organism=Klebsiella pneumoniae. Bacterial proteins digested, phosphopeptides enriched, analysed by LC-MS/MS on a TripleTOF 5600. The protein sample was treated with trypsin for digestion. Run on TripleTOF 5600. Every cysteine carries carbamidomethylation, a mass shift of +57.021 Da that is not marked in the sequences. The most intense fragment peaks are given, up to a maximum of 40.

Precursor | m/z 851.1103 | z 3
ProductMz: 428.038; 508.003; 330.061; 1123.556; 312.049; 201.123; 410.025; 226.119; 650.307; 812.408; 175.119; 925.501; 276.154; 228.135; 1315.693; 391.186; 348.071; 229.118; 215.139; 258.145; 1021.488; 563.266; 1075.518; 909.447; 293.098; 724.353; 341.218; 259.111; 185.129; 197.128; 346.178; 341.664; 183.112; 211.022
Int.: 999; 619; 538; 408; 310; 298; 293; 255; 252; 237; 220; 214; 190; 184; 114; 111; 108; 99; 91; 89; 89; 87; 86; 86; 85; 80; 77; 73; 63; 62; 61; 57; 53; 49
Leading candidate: LGVENDIALLNYLSSVSLSATDKE
Confidence in the match: probable, 90%
Molecular formula: C111H183N27O41
Calculated monoisotopic mass: 2550.3065 Da
Precursor error: +1.0 ppm
Matched intensity: 28%
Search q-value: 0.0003
Precursor neutral mass: 2550.309 Da
Residues whose order the peaks leave open: L1-A8, L10-Y12, S14-L18, A20-T21, K23-E24
Assigned peaks: 258.15 = y2-H2O+, 276.15 = y2+, 341.22 = internal LLN, 391.19 = y3+, 563.27 = y5+, 650.31 = y6+, 724.35 = b7-NH3+, 812.41 = b8+, 925.50 = b9+, 1123.56 = y11+, 1315.69 = b12+